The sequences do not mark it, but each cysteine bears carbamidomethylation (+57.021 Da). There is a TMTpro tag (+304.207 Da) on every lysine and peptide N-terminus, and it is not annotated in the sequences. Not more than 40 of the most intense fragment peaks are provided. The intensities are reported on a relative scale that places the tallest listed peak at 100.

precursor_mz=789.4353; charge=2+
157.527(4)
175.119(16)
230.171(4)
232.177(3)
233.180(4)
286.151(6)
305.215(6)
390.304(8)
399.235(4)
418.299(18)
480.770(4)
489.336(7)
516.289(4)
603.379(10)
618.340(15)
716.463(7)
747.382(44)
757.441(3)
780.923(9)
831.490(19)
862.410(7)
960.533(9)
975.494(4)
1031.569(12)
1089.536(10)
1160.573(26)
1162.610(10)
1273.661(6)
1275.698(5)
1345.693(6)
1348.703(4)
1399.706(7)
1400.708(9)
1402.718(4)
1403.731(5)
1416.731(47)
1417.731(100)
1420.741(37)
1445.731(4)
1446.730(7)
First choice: LANIDEAMLQR (secure, 99%)
Modified residues: only the fixed ones | Mass error: -0.5 ppm | Explained intensity: 49% | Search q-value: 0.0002 | Source protein: Arginine--tRNA ligase, cytoplasmic (Rars1, Q9D0I9) | Residues: 547-557 | Order taken from the database: none
Annotated peaks:
175.12	y1
286.15	y2-NH3
305.22	cleaved tag
390.30	a1
399.24	y3-NH3
418.30	b1
489.34	b2
603.38	b3
618.34	y5
716.46	b4
747.38	y6
780.92	precursor-NH3(2+)
831.49	b5
862.41	y7
960.53	b6
975.49	y8
1031.57	b7
1089.54	y9
1160.57	y10
1162.61	b8
1275.70	b9

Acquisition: The sample originates from Mus musculus. Conditions of this sample: extract: streptavidin-enriched biotinylated proteins; fraction: fraction 6. The peptides result from digestion with trypsin. These are HCD spectra.